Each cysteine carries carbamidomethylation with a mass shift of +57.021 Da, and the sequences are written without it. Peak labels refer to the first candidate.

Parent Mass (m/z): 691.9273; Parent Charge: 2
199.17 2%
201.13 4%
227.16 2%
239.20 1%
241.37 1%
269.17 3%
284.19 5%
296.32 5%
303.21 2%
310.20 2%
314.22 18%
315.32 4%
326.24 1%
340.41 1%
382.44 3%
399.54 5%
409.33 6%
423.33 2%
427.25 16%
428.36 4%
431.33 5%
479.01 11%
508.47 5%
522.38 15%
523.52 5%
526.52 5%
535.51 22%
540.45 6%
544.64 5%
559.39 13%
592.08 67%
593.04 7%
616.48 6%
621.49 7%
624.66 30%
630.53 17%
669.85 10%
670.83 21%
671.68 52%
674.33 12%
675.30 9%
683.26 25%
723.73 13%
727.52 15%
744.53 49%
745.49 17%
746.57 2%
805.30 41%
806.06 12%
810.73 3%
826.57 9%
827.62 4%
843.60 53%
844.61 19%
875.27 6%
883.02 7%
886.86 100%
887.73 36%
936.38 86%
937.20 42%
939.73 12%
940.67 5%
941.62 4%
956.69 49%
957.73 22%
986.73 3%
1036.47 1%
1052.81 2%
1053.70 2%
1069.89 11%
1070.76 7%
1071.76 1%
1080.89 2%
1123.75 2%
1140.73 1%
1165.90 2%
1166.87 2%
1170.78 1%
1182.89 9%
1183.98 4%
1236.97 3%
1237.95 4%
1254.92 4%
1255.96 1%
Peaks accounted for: 303.21: y2, 431.33: y3, 559.39: y4, 630.53: y5, 744.53: y6, 843.60: y7, 956.69: y8, 479.01: y8 2+, 1069.89: y9, 535.51: y9 2+, 1182.89: y10, 592.08: y10 2+, 201.13: b2, 314.22: b3, 427.25: b4, 540.45: b5, 1236.97: b11, 727.52: y6-NH3, 826.57: y7-NH3, 939.73: y8-NH3, 296.32: b3-H2O, 409.33: b4-H2O, 522.38: b5-H2O, 621.49: b6-H2O, 399.54: a4, 683.26: p-H2O 2+, 428.36: b4 isotope, 523.52: b5-H2O isotope, 745.49: y6 isotope, 827.62: y7-NH3 isotope, 844.61: y7 isotope, 940.67: y8-NH3 isotope, 957.73: y8 isotope, 1070.76: y9 isotope, 1183.98: y10 isotope
First choice: TVLILVNAQQRK - confident
Precursor mass error: -0.4 ppm; Matched intensity: 49%; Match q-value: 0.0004; Protein's organism: Staphylococcus aureus; Measured neutral mass: 1381.840 Da

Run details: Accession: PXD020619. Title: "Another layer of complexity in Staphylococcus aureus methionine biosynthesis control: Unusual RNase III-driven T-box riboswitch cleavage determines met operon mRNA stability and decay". Sample origin: Staphylococcus aureus subsp. aureus str. Newman. Experimental condition: strain: Newman; material: cells; medium: chemically defined medium without methionine; treatment: methionine addition after methionine deprivation; dose: 10 mM methionine. Digestion of the proteins employed trypsin. Fragment m/z values are accurate only to about 0.5.